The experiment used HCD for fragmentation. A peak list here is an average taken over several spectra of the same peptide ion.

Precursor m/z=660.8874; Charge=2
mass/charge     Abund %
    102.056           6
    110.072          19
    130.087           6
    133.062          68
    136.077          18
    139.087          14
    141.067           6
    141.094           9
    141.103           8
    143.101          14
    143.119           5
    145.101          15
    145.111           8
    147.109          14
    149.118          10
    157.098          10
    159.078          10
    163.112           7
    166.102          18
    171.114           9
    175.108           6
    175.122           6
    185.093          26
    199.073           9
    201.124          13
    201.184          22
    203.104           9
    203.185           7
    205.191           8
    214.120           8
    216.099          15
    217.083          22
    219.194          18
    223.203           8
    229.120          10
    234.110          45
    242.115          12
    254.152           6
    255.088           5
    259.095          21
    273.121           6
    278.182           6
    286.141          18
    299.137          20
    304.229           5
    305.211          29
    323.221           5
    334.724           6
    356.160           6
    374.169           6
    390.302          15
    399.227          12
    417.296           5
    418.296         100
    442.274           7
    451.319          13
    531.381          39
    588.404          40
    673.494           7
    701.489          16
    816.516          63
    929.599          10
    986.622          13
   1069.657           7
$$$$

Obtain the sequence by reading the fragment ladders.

With a charge of 2+, the precursor at m/z 660.8874 amounts to 1319.760 Da as a neutral molecule.

From the N-terminus, the b series, with one proton (1.007) as its origin:
b1 418.296: +417.289 = L/I with the terminal +304.21
b2 531.381: +113.085 = L/I
b3 588.404: +57.023 = G
b4 701.489: +113.085 = L/I
b5 816.516: +115.027 = D
b6 929.599: +113.083 = L/I
b7 986.622: +57.023 = G
Delta (MH+ - H2O - last b): 316.13 = unidentified residues

Reading, N- to C-terminus: (+304.21)-LLGLDLG<316.13> (unresolved stretches are given as masses). I and L are not distinguished.

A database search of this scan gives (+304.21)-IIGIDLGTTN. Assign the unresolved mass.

316.13 = TTN (calculated 316.138)
Peptide mass: 1319.760 Da (calculated).

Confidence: 99%
Ions assigned: 133.062: y_1 | 234.110: y_2 | 418.296: b_1 | 531.381: b_2 | 588.404: b_3 | 701.489: b_4 | 816.516: b_5 | 929.599: b_6 | 986.622: b_7 | 216.099: y_2-H2O | 217.083: y_2-NH3 | 374.169: y_4-H2O | 1069.657: b_8-H2O | 390.302: a_1 | 673.494: a_4 | 141.067: GT-H2O internal | 143.119: IG-CO internal | 159.078: GT internal | 171.114: IG internal | 175.108: TT-CO internal | 185.093: TT-H2O internal | 201.124: ID-CO internal | 203.104: TT internal | 229.120: ID internal | 286.141: GID internal | 399.227: IGID internal | 305.211: intact tag